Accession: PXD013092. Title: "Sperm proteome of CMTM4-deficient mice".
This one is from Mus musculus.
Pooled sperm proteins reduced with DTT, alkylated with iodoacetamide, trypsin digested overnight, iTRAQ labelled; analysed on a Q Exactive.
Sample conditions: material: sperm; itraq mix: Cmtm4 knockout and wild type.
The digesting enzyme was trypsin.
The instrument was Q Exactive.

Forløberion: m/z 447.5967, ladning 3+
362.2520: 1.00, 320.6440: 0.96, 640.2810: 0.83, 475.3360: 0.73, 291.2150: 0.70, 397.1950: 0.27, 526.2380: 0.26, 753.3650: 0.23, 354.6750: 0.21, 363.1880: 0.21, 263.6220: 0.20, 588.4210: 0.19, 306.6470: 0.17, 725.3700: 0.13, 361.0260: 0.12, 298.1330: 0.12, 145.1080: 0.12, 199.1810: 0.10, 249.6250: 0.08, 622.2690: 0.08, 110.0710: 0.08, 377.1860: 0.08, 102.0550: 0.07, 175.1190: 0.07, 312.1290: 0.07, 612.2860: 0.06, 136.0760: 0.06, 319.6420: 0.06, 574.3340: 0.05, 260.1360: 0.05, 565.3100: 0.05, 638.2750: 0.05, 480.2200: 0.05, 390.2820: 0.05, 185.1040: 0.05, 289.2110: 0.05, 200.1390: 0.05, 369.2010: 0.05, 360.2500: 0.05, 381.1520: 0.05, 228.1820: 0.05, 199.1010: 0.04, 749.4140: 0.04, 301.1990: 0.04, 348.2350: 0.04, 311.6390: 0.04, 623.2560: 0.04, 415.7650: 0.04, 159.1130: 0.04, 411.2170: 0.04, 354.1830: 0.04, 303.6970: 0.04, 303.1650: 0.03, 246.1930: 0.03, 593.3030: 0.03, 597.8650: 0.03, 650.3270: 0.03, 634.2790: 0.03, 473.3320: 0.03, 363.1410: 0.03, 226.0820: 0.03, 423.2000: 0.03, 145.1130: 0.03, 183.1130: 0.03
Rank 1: (+144.10)-DHENIIIAK(+144.10) (almost certain)
Formula: C54[13C]6H101N15[15N]2O17 | Calculated mass: 1339.7703 Da | Precursor mass error: -1.5 ppm | Intensity explained: 73% | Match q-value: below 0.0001 | From protein: Protein disulfide-isomerase (P4hb, P09103) | Location: 418-426 | Species: Mus musculus
Assignments: 102.0550 = Imm-E; 110.0710 = Imm-H; 145.1080 = tag ion; 199.1010 = b2++; 260.1360 = b1; 263.6220 = b3++; 291.2150 = y1; 311.6390 = b4-H2O++; 312.1290 = b4-NH3++; 320.6440 = b4++; 362.2520 = y2; 363.1410 = internal HEN-H2O; 369.2010 = a2; 377.1860 = b5++; 381.1520 = internal HEN; 397.1950 = b2; 475.3360 = y3; 526.2380 = b3; 588.4210 = y4; 612.2860 = a4; 622.2690 = b4-H2O; 623.2560 = b4-NH3; 640.2810 = b4; 725.3700 = a5; 753.3650 = b5